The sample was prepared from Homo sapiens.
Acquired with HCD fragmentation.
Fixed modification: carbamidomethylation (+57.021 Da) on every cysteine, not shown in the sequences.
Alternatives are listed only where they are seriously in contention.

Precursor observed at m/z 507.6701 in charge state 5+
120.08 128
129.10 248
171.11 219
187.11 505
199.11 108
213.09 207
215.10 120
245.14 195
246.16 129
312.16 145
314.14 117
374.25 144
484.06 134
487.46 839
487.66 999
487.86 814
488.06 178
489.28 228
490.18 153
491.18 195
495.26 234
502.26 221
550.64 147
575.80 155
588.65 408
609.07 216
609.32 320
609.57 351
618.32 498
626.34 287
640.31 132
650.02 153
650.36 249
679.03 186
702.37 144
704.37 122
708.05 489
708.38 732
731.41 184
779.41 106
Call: TPDVSSALDKLKEFGNTLEDKAR
How sure: 0.99
Modified residues: none
Molecular formula: C109H180N30O39
Calculated monoisotopic mass: 2533.3024 Da
Measured neutral mass: 2533.314 Da
Stretches of unproven order: D9-L11, K12-E13, G15-T17, A22-R23
Peak identities: 246.16 -> y2; 374.25 -> y3; 489.28 -> y4; 245.14 -> y4^2+; 618.32 -> y5; 731.41 -> y6; 502.26 -> y9^2+; 575.80 -> y10^2+; 704.37 -> y12^2+; 588.65 -> y15^3+; 626.34 -> y16^3+; 650.02 -> y17^3+; 679.03 -> y18^3+; 708.05 -> y19^3+; 779.41 -> y21^3+; 487.46 -> y22^5+; 199.11 -> b2; 314.14 -> b3; 171.11 -> a2; 312.16 -> int(PDV); 120.08 -> immonium F; 487.66 -> y22^5+ M+1; 487.86 -> y22^5+ M+2; 488.06 -> y22^5+ M+3; 650.36 -> y17^3+ M+1; 708.38 -> y19^3+ M+1